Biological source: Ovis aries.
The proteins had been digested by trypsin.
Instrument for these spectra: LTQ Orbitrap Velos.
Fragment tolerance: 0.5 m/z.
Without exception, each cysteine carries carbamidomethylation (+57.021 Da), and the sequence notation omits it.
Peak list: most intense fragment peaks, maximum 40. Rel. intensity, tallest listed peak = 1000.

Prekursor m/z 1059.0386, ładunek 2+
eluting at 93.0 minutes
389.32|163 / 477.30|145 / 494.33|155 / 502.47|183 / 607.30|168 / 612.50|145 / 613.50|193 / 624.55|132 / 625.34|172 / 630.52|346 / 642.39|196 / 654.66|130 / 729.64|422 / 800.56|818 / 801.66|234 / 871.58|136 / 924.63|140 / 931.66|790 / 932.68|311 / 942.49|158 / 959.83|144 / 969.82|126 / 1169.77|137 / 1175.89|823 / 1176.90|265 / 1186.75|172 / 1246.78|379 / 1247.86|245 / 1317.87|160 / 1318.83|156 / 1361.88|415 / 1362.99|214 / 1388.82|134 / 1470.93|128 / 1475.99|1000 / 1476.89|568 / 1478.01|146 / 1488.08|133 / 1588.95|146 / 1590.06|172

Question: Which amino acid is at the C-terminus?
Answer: K, lysine.

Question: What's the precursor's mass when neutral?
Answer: 2116.063 Da, found by subtracting 1.00728 from the m/z and multiplying the difference by 2.

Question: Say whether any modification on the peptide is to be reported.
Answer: Negative.

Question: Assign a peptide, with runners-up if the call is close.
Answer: AQGGTNINDAMLMAVQLLEK (very high)

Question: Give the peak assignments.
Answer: 389.32 = y3; 502.47 = y4; 612.50 = y5-H2O; 613.50 = y5-NH3; 625.34 = b7-NH3; 630.52 = y5; 642.39 = b7; 729.64 = y6; 800.56 = y7; 801.66 = y7 iso1; 871.58 = b9; 924.63 = b10-H2O; 931.66 = y8; 932.68 = y8 iso1; 942.49 = b10; 959.83 = y18++; 1169.77 = b12-NH3; 1175.89 = y10; 1176.90 = y10 iso1; 1186.75 = b12; 1246.78 = y11; 1247.86 = y11 iso1; 1317.87 = b13; 1318.83 = b13 iso1; 1361.88 = y12; 1362.99 = y12 iso1; 1388.82 = b14; 1470.93 = b15-NH3; 1475.99 = y13; 1476.89 = y13 iso1; 1488.08 = b15; 1588.95 = y14; 1590.06 = y14 iso1